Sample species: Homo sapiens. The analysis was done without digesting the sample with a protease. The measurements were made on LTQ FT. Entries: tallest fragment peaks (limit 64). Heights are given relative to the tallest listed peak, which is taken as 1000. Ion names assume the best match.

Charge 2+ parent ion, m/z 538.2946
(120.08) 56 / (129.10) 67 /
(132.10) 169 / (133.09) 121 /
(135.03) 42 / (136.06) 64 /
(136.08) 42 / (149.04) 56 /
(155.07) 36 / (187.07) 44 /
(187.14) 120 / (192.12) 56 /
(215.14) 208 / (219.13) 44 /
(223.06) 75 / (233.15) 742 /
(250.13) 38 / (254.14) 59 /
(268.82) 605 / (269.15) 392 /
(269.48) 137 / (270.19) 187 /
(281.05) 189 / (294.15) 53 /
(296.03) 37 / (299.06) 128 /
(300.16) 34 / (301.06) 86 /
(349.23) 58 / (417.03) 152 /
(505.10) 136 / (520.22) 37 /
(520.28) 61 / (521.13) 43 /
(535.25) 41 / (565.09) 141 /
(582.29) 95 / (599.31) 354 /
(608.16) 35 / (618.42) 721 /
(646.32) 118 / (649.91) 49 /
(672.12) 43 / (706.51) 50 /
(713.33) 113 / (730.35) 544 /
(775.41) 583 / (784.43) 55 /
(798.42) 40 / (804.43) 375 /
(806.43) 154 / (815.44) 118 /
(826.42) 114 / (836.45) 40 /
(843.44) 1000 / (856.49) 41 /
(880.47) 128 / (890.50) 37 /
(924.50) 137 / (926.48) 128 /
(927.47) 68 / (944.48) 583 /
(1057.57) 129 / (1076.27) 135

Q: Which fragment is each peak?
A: 132.10 y1 +L, 233.15 y2 +T, 599.31 b5, 300.16 b5(2+), 730.35 b6 +M, 843.44 b7 +I, 944.48 b8 +T, 215.14 y2-H2O, 582.29 b5-NH3, 713.33 b6-NH3, 826.42 b7-NH3, 926.48 b8-H2O, 927.47 b8-NH3, 815.44 a7

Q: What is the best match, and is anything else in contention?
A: KENNIMITL, secure, 99%